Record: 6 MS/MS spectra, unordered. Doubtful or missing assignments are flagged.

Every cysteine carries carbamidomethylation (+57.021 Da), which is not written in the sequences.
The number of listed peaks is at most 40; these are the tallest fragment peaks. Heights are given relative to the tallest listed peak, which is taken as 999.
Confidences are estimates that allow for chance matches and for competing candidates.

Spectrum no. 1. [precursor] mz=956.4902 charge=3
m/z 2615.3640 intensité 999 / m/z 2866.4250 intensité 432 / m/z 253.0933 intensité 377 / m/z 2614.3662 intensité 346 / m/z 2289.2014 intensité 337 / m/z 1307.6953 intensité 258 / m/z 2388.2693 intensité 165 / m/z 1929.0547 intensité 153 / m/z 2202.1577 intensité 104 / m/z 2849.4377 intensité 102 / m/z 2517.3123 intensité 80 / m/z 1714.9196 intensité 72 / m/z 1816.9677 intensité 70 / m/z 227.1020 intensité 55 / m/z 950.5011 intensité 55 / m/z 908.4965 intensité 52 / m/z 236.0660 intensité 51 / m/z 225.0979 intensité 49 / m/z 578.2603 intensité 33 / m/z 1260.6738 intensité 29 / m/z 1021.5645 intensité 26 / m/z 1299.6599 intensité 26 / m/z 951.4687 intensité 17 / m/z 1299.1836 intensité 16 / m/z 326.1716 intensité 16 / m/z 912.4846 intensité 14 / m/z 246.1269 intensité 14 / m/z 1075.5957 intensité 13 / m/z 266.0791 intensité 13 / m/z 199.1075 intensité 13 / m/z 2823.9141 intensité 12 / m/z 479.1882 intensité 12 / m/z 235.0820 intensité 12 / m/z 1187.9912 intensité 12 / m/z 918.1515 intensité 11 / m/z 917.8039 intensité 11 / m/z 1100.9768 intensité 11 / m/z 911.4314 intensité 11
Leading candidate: unknown

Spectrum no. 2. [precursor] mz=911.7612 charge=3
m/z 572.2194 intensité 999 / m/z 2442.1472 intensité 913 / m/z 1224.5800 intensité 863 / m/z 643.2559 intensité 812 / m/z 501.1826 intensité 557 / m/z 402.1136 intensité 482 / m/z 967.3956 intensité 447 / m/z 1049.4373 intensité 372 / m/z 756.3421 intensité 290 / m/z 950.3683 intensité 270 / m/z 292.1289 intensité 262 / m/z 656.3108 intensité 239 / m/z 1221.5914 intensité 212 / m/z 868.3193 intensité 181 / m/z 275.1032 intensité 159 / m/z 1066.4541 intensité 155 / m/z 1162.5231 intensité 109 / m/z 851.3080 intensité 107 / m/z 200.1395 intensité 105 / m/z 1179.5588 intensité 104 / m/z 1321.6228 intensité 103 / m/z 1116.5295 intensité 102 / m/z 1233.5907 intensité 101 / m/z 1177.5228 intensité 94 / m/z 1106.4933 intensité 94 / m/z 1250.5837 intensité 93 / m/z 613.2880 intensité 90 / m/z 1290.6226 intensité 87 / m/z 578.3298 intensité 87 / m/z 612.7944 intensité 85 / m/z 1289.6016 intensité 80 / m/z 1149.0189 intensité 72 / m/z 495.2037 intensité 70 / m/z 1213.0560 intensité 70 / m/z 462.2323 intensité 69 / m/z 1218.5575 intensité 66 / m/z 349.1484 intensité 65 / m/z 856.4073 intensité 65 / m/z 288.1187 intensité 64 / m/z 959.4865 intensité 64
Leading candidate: YQPNGPLVNSEFYPGWLDHWGEK [low]
Ions assigned:
m/z 572.2194 intensité 999 n/a / m/z 2442.1472 intensité 913 y21 / m/z 1224.5800 intensité 863 y10 / m/z 643.2559 intensité 812 n/a / m/z 501.1826 intensité 557 n/a / m/z 402.1136 intensité 482 n/a / m/z 967.3956 intensité 447 n/a / m/z 1049.4373 intensité 372 n/a / m/z 756.3421 intensité 290 n/a / m/z 950.3683 intensité 270 n/a / m/z 292.1289 intensité 262 b2 / m/z 656.3108 intensité 239 y5 / m/z 1221.5914 intensité 212 y21^2 / m/z 868.3193 intensité 181 n/a / m/z 275.1032 intensité 159 b2-NH3 / m/z 1066.4541 intensité 155 n/a / m/z 1162.5231 intensité 109 n/a / m/z 851.3080 intensité 107 n/a / m/z 200.1395 intensité 105 n/a / m/z 1179.5588 intensité 104 n/a / m/z 1321.6228 intensité 103 n/a / m/z 1116.5295 intensité 102 n/a / m/z 1233.5907 intensité 101 n/a / m/z 1177.5228 intensité 94 n/a / m/z 1106.4933 intensité 94 n/a / m/z 1250.5837 intensité 93 n/a / m/z 613.2880 intensité 90 n/a / m/z 1290.6226 intensité 87 n/a / m/z 578.3298 intensité 87 internal-PNGPLV / m/z 612.7944 intensité 85 y10^2 / m/z 1289.6016 intensité 80 n/a / m/z 1149.0189 intensité 72 n/a / m/z 495.2037 intensité 70 n/a / m/z 1213.0560 intensité 70 y21-NH3^2 / m/z 462.2323 intensité 69 n/a / m/z 1218.5575 intensité 66 n/a / m/z 349.1484 intensité 65 n/a / m/z 856.4073 intensité 65 n/a / m/z 288.1187 intensité 64 n/a / m/z 959.4865 intensité 64 n/a

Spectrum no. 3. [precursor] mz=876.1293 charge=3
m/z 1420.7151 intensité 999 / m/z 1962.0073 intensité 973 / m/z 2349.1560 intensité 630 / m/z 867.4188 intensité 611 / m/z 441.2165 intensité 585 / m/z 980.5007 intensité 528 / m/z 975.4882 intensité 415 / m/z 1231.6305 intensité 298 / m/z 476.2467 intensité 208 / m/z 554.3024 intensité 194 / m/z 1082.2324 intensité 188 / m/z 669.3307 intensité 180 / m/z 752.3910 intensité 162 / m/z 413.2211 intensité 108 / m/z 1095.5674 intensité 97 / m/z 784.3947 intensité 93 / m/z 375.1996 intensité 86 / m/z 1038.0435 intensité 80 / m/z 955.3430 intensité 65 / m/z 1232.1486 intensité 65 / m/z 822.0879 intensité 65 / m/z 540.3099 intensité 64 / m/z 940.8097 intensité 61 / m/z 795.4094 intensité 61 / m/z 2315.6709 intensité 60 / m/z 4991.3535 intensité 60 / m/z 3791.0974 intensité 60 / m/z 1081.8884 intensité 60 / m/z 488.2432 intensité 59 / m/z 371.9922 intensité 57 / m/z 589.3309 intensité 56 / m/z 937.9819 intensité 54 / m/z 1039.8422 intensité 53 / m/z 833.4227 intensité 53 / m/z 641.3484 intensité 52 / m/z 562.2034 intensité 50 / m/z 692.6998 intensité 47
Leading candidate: TKEAPPQDLKPLQAERISGGTSM(+15.99)R [very low]; alternatively TKEAPPQDLKP(+15.99)LQAERISGGTSMR [very low]
Positional isomers that this scan does not fully resolve.
Ions assigned (top candidate):
m/z 1420.7151 intensité 999 n/a / m/z 1962.0073 intensité 973 n/a / m/z 2349.1560 intensité 630 n/a / m/z 867.4188 intensité 611 b8 / m/z 441.2165 intensité 585 n/a / m/z 980.5007 intensité 528 b9 / m/z 975.4882 intensité 415 n/a / m/z 1231.6305 intensité 298 n/a / m/z 476.2467 intensité 208 n/a / m/z 554.3024 intensité 194 n/a / m/z 1082.2324 intensité 188 n/a / m/z 669.3307 intensité 180 n/a / m/z 752.3910 intensité 162 b7 / m/z 413.2211 intensité 108 n/a / m/z 1095.5674 intensité 97 n/a / m/z 784.3947 intensité 93 n/a / m/z 375.1996 intensité 86 n/a / m/z 1038.0435 intensité 80 n/a / m/z 955.3430 intensité 65 n/a / m/z 1232.1486 intensité 65 n/a / m/z 822.0879 intensité 65 n/a / m/z 540.3099 intensité 64 n/a / m/z 940.8097 intensité 61 n/a / m/z 795.4094 intensité 61 n/a / m/z 2315.6709 intensité 60 n/a / m/z 4991.3535 intensité 60 n/a / m/z 3791.0974 intensité 60 n/a / m/z 1081.8884 intensité 60 n/a / m/z 488.2432 intensité 59 n/a / m/z 371.9922 intensité 57 n/a / m/z 589.3309 intensité 56 n/a / m/z 937.9819 intensité 54 y17^2 / m/z 1039.8422 intensité 53 n/a / m/z 833.4227 intensité 53 n/a / m/z 641.3484 intensité 52 n/a / m/z 562.2034 intensité 50 n/a / m/z 692.6998 intensité 47 n/a

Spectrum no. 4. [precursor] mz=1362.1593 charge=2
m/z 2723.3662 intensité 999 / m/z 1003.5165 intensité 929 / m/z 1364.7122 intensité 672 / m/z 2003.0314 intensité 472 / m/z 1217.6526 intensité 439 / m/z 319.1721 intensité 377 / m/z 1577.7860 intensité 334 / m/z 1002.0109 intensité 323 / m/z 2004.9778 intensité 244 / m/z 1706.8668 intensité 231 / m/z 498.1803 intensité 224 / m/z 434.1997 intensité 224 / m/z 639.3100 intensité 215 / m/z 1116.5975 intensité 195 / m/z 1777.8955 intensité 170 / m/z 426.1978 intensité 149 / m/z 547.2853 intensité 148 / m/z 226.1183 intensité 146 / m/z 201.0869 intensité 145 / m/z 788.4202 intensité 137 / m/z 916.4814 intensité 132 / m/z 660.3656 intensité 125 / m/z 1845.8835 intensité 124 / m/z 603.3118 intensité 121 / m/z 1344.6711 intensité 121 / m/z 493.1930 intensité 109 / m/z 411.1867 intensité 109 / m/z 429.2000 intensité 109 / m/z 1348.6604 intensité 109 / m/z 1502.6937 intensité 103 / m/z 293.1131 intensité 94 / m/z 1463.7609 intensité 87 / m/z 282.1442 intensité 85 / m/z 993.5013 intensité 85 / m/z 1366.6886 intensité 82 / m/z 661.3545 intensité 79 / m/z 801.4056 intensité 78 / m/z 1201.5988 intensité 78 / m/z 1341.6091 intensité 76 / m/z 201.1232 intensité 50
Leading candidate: no confident match

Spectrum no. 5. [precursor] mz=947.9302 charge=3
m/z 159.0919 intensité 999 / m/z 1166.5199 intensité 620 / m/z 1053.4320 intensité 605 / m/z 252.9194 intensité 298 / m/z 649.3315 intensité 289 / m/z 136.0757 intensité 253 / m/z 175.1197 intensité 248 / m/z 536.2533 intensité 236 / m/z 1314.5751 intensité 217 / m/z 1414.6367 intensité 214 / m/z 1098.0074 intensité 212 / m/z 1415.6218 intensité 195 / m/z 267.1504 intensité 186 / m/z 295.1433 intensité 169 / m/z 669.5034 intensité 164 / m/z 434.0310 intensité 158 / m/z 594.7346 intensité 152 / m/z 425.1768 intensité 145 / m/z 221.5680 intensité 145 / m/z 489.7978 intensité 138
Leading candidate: unassigned

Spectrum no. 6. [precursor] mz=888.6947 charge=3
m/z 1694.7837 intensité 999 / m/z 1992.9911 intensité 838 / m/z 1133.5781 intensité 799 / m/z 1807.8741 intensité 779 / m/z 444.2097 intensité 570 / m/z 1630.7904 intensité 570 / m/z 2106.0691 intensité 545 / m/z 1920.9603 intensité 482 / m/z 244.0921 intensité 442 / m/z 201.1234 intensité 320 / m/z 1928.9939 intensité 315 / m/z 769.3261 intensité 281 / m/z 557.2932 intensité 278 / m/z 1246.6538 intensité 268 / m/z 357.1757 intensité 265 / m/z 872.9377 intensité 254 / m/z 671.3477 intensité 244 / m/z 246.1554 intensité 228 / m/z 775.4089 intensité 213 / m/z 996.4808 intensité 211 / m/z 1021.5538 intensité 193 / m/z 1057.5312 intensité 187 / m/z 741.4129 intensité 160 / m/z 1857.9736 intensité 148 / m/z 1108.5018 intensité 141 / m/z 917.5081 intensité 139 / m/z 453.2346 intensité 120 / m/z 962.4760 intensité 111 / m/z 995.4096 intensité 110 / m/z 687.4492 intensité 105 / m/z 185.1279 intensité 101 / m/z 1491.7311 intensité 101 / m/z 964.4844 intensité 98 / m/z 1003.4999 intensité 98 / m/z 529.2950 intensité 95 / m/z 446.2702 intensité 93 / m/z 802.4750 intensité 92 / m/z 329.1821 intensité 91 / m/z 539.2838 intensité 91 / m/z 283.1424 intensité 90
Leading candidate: no peptide assigned

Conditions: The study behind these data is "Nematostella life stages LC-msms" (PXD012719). Source species: Nematostella vectensis. The digestion used trypsin. The instrument used was Q Exactive. Peaks come from MaxQuant's processed lists, in which most multiply charged fragments are given as 1+.